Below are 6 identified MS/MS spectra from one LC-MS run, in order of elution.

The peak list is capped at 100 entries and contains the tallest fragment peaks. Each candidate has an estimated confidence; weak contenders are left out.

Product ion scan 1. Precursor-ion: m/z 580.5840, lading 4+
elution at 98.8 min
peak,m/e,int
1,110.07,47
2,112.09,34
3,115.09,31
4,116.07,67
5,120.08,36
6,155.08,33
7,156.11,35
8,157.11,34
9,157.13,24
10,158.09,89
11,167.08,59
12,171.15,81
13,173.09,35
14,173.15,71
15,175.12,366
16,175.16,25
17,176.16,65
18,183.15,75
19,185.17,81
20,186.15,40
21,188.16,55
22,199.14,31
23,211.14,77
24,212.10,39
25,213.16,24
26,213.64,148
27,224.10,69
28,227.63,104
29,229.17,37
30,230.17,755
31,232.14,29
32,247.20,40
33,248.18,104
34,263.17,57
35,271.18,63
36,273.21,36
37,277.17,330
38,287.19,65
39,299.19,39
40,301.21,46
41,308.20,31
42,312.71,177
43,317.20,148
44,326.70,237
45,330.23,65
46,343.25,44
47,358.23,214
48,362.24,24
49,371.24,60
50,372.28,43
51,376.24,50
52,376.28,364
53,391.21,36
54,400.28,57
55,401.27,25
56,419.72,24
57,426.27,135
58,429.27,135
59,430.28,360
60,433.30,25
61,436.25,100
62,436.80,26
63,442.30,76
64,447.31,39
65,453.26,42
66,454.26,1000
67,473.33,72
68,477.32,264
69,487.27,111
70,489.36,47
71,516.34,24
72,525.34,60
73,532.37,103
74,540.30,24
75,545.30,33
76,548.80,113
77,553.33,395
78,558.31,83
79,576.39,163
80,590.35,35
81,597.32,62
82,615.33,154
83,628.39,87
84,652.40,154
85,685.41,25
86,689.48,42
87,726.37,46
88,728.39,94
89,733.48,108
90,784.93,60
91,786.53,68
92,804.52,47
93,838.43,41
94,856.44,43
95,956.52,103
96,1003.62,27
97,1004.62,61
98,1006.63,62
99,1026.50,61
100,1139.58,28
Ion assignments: 175.12 y1 +R, 430.28 y4 +AAL, 545.30 y5 +D, 956.52 y9, 728.39 y14²⁺, 784.93 y15²⁺ +I, 317.20 b1 +[TMT6plex]-S, 454.26 b2 +H, 227.63 b2²⁺, 553.33 b3 +V, 277.17 b3²⁺, 652.40 b4 +V, 326.70 b4²⁺, 376.24 b5²⁺ +V, 157.11 y1-H2O, 158.09 y1-NH3, 271.18 y2-NH3, 436.25 b2-H2O, 426.27 a2, 525.34 a3, 110.07 imm H, 112.09 imm R-NH3, 230.17 cleaved tag
Candidate: [TMT6plex]-SHVVVIGATNRPNSIDAALR (0.99)
Likely co-fragmented peptide: [TMT6plex]-AGEAGPSGPPLVTK[TMT6plex], 3+, precursor 580.34. Ions: 358.23 b2, 376.28 y1, 477.32 y2, 487.27 b3, 558.31 b4, 576.39 y3, 615.33 b5, 689.48 y4, 786.53 y5, 856.44 b8

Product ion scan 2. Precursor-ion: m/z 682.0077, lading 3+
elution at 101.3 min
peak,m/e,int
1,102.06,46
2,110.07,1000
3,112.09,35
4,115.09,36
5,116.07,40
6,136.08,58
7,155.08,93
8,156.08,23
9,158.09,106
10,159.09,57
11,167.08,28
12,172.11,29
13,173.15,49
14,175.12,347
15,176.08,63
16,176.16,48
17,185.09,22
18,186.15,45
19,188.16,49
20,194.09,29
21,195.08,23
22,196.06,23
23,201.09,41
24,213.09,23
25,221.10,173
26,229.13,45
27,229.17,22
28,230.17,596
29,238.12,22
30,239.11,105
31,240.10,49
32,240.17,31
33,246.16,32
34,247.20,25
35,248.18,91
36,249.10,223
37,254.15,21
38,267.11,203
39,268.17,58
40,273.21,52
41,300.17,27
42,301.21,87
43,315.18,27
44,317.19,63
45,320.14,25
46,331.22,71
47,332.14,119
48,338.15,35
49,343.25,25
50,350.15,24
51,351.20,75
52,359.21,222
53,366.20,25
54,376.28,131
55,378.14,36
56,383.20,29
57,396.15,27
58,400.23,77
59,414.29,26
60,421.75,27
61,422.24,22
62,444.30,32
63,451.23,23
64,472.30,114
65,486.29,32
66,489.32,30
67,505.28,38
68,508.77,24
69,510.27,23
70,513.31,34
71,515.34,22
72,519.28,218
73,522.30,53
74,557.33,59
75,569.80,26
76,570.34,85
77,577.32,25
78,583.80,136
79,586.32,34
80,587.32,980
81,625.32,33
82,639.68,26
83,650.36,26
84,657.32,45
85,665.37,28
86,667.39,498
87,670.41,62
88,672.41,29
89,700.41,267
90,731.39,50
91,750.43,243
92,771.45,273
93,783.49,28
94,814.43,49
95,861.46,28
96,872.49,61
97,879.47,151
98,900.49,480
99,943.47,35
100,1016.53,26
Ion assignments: 175.12 y1 +R, 246.16 y2 +A, 317.19 y3 +A, 577.32 y5 +LM[Oxidation], 731.39 y7 +PG, 366.20 y7²⁺, 359.21 b1 +[TMT6plex]-E, 472.30 b2 +L, 587.32 b3 +D, 700.41 b4 +I, 771.45 b5 +A, 900.49 b6 +E, 519.28 b7²⁺ +H, 583.80 b8²⁺ +E, 657.32 b9²⁺ +M[Oxidation], 158.09 y1-NH3, 229.13 y2-NH3, 300.17 y3-NH3, 400.23 y4-CH4SO, 513.31 y5-CH4SO, 570.34 y6-CH4SO, 667.39 y7-CH4SO, 814.43 y8-CH4SO, 943.47 y9-CH4SO, 510.27 b7-H2O²⁺, 331.22 a1, 444.30 a2, 672.41 a4, 872.49 a6, 155.08 int. PG, 201.09 int. AE, 239.11 int. EH-CO, 249.10 int. EH-H2O, 267.11 int. EH, 268.17 int. PGL, 320.14 int. AEH-H2O, 338.15 int. AEH, 378.14 int. EHE-H2O, 396.15 int. EHE, 451.23 int. IAEH, 102.06 imm E, 110.07 imm H, 112.09 imm R-NH3, 230.17 cleaved tag
Candidate: [TMT6plex]-ELDIAEHEM[Oxidation]PGLM[Oxidation]AAR (0.99)

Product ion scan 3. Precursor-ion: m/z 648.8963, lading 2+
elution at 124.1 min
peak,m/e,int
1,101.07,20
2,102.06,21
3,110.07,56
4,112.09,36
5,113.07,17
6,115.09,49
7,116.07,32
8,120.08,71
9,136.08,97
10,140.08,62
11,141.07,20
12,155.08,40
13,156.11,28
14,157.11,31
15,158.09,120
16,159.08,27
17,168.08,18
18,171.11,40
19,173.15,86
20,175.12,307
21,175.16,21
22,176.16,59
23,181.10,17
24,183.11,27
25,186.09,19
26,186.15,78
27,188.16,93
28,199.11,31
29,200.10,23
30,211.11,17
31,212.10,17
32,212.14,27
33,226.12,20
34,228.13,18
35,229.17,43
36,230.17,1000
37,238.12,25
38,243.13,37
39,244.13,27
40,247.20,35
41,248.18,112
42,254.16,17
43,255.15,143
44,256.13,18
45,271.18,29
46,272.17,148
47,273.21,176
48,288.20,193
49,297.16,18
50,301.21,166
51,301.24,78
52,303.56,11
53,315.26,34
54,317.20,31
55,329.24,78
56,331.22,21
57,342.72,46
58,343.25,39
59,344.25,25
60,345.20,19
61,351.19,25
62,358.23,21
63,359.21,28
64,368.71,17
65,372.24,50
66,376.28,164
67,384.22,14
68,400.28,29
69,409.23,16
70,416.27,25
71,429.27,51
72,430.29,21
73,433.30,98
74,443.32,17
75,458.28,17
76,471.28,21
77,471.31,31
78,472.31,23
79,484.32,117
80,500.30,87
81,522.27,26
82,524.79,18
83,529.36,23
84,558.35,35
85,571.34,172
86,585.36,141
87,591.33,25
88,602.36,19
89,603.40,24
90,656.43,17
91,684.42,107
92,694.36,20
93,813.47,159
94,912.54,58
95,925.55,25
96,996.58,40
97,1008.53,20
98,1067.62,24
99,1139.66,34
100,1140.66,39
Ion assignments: 175.12 y1 +R, 272.17 y2 +P, 484.32 y4 +VI, 925.55 y9, 996.58 y10 +A, 301.21 b1 +[TMT6plex]-A, 372.24 b2 +A, 429.27 b3 +G, 500.30 b4 +A, 571.34 b5 +A, 684.42 b6 +L, 813.47 b7 +E, 912.54 b8 +V, 157.11 y1-H2O, 158.09 y1-NH3, 254.16 y2-H2O, 255.15 y2-NH3, 273.21 a1, 344.25 a2, 472.31 a4, 656.43 a6, 200.10 int. AGA, 102.06 imm E, 112.09 imm R-NH3, 230.17 cleaved tag
Candidate: [TMT6plex]-AAGAALEVIPR (0.99)

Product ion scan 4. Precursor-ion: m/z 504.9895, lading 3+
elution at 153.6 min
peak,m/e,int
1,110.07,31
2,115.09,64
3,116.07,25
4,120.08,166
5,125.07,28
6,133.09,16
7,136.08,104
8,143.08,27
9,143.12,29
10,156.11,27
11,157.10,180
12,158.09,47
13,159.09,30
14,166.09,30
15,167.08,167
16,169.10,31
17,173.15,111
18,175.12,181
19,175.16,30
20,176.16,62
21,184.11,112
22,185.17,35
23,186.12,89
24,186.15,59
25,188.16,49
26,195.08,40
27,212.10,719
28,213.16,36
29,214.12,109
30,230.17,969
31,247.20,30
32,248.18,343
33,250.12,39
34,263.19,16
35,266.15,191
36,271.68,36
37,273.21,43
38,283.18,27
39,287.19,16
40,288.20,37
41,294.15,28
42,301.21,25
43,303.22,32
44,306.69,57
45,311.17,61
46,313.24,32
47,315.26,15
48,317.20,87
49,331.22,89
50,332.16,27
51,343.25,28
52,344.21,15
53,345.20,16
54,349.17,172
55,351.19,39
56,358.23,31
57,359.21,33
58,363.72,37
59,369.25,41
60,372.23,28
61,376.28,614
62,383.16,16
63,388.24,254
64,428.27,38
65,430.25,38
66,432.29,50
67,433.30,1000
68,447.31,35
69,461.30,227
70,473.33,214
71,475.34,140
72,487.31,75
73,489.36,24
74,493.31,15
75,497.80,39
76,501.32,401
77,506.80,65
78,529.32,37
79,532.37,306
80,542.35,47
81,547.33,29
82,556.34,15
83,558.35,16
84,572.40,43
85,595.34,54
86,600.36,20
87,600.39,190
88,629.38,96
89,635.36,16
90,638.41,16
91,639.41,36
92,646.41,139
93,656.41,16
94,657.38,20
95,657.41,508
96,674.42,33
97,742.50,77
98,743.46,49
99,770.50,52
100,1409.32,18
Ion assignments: 376.28 y1 +K[TMT6plex], 433.30 y2 +G, 532.37 y3 +V, 646.41 y4 +N, 743.46 y5 +P, 372.23 y5²⁺, 331.22 b1 +[TMT6plex]-T, 388.24 b2 +G, 501.32 b3 +I, 600.39 b4 +V, 657.41 b5 +G, 770.50 b6 +L, 629.38 y4-NH3, 363.72 y5-NH3²⁺, 639.41 b5-H2O, 303.22 a1, 473.33 a3, 572.40 a4, 742.50 a6, 311.17 int. PNV, 230.17 cleaved tag
Candidate: [TMT6plex]-TGIVGLPNVGK[TMT6plex] (0.99)

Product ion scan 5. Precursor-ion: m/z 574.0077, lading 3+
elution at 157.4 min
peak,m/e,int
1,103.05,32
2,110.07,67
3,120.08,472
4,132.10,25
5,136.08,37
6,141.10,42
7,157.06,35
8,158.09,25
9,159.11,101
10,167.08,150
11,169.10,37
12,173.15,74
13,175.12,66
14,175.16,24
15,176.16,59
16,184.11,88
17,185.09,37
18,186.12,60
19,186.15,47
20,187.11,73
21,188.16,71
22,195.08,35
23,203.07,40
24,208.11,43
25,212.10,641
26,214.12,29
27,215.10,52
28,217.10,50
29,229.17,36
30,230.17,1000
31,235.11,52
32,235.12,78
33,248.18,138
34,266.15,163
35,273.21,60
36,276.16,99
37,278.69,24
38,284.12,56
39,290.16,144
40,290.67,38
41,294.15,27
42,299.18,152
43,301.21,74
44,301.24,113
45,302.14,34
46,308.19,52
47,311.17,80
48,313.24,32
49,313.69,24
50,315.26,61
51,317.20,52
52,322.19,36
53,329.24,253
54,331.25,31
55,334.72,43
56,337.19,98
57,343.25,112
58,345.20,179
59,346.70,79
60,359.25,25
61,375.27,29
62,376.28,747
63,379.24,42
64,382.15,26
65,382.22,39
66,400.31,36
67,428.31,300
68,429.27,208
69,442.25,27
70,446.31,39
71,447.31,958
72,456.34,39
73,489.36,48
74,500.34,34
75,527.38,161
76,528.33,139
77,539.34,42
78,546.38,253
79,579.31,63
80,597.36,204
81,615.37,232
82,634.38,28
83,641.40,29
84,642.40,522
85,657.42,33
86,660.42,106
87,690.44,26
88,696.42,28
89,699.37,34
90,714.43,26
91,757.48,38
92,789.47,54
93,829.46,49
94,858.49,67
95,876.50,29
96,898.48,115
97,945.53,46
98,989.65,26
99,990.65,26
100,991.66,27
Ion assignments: 376.28 y1 +K[TMT6plex], 447.31 y2 +A, 546.38 y3 +V, 660.42 y4 +N, 757.48 y5 +P, 379.24 y5²⁺, 329.24 b1 +[TMT6plex]-V, 428.31 b2 +V, 527.38 b3 +V, 642.40 b4 +D, 789.47 b5 +F, 876.50 b6 +S, 359.25 y1-NH3, 858.49 b6-H2O, 945.53 b7-H2O, 301.24 a1, 400.31 a2, 311.17 int. PNV, 120.08 imm F, 230.17 cleaved tag
Candidate: [TMT6plex]-VVVDFSSPNVAK[TMT6plex] (0.99)

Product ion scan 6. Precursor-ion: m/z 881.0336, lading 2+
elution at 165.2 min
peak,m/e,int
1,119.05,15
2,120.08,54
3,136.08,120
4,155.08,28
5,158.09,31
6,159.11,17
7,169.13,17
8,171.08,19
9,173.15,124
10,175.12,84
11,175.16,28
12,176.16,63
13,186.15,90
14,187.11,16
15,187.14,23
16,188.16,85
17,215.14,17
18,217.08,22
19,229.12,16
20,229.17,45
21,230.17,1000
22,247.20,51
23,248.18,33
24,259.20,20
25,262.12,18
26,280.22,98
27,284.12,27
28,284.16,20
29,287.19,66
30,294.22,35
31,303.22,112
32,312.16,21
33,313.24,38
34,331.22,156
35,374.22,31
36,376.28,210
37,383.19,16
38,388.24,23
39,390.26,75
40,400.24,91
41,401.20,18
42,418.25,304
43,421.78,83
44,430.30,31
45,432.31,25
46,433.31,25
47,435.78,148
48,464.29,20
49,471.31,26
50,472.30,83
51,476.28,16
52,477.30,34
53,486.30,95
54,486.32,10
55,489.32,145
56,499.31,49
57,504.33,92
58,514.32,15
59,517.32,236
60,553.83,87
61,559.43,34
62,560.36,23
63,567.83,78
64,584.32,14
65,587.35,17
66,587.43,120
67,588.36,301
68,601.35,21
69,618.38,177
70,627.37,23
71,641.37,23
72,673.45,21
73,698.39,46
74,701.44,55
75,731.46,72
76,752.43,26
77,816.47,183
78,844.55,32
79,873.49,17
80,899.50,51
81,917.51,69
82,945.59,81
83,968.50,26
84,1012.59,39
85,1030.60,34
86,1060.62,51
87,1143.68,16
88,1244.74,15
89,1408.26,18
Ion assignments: 376.28 y1 +K[TMT6plex], 504.33 y2 +Q, 618.38 y3 +N, 731.46 y4 +I, 844.55 y5 +I, 945.59 y6 +T, 1060.62 y7 +D, 587.35 y8²⁺ +I, 1244.74 y9 +A, 331.22 b1 +[TMT6plex]-T, 418.25 b2 +S, 517.32 b3 +V, 588.36 b4 +A, 701.44 b5 +I, 816.47 b6 +D, 917.51 b7 +T, 1030.60 b8 +I, 1143.68 b9 +I, 486.32 y2-H2O, 601.35 y3-NH3, 400.24 b2-H2O, 499.31 b3-H2O, 899.50 b7-H2O, 1012.59 b8-H2O, 303.22 a1, 390.26 a2, 489.32 a3, 560.36 a4, 673.45 a5, 159.11 int. SV-CO, 187.11 int. SV, 187.14 int. TI-CO, 215.14 int. TI, 217.08 int. DT, 229.12 int. ID, 401.20 int. AIDT, 230.17 cleaved tag
Candidate: [TMT6plex]-TSVAIDTIINQK[TMT6plex] (0.99)

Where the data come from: Organism of origin: Emiliania huxleyi. Protease used: trypsin. These are HCD spectra acquired on Q Exactive HF.